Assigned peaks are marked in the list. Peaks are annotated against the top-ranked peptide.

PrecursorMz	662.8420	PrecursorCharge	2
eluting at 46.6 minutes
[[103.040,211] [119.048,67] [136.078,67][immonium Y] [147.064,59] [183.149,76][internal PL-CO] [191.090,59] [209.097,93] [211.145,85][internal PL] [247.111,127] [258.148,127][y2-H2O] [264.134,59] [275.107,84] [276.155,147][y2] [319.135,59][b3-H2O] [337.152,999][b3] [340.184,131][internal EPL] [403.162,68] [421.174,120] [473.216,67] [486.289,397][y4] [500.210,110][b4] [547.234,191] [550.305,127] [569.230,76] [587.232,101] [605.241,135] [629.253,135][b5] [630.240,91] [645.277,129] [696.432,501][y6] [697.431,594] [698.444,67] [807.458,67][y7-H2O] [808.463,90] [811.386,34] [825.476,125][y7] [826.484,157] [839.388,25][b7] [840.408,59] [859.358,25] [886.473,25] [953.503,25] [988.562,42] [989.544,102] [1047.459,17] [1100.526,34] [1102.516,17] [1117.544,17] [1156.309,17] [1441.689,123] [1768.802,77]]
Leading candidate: (pyro)-QPQYEPLPIEK (confident, 99%)
Mods: cyclisation to pyroglutamate on the N-terminus
Precursor mass error: -1.2 ppm
Intensity explained: 47%
Backbone bonds with an ion: 5 of 10
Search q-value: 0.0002
Neutral mass: 1323.669 Da

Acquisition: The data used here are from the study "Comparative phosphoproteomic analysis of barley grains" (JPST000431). The sample: organism: Hordeum vulgare; material: seed embryo; extract: phosphopeptide enrichment (HAMMOC). The proteins had been digested by trypsin. The measurements were made on TripleTOF 5600.